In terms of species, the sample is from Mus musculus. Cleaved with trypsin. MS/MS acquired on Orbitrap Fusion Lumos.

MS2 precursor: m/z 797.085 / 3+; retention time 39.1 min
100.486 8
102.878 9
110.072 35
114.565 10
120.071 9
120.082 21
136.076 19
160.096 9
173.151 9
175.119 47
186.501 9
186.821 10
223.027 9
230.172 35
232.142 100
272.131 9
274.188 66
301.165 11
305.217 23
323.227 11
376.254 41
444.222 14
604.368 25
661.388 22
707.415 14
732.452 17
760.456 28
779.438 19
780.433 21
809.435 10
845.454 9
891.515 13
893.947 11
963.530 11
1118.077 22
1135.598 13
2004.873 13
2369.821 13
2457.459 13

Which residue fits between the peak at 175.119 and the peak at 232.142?
Gap of 57.023 observed, consistent with residue mass 57.021 for glycine (G).

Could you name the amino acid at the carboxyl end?
Arginine, written R.

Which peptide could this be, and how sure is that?
[TMTpro]-AIDGVMFSEGDK[TMTpro]SPDGR
Conf.: very strong

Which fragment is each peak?
ion	m/z
imm. F	120.082
y1	175.119
y2	232.142
tag ion	305.217
b1	376.254
y4	444.222
b3	604.368
b4	661.388
b5	760.456
y8	1135.598